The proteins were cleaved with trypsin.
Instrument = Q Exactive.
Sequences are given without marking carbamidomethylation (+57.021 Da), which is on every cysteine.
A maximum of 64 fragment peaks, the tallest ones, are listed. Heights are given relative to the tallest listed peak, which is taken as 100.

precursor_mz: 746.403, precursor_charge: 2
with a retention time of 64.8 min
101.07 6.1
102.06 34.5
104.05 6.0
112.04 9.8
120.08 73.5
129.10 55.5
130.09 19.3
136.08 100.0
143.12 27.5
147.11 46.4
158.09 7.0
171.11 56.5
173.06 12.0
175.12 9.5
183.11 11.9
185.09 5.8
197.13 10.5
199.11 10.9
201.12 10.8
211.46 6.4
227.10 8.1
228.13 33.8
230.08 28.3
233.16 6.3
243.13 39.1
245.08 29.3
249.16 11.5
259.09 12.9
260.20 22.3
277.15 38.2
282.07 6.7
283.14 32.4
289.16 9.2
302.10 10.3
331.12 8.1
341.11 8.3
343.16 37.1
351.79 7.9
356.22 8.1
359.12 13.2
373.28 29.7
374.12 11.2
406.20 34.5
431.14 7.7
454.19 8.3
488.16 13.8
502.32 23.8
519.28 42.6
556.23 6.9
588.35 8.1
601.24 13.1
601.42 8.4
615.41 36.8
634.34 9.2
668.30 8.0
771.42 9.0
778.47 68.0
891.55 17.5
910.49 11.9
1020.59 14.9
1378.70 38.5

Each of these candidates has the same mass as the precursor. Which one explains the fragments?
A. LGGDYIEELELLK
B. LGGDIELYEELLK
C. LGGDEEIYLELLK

Best fit: C
Ion types: b and y; matched: 9 for A, 8 for B and 13 for C.

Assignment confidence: very high
Fragment matches: [(102.06, "Imm-E"), (129.10, "y1-H2O"), (130.09, "y1-NH3"), (136.08, "Imm-Y"), (143.12, "a2"), (147.11, "y1"), (171.11, "b2"), (173.06, "int(GD)"), (228.13, "b3"), (230.08, "int(GGD)"), (243.13, "int(EI)"), (245.08, "int(DE)"), (249.16, "int(IY-CO)"), (259.09, "int(EE)"), (260.20, "y2"), (277.15, "int(IY)"), (302.10, "int(GDE)"), (343.16, "b4"), (356.22, "int(LEL)"), (359.12, "int(GGDE)"), (373.28, "y3"), (374.12, "int(DEE)"), (406.20, "int(EIY)"), (431.14, "int(GDEE)"), (454.19, "b5-H2O"), (502.32, "y4"), (519.28, "int(EIYL)"), (601.24, "b6"), (615.41, "y5"), (778.47, "y6"), (891.55, "y7"), (1020.59, "y8"), (1378.70, "y12")]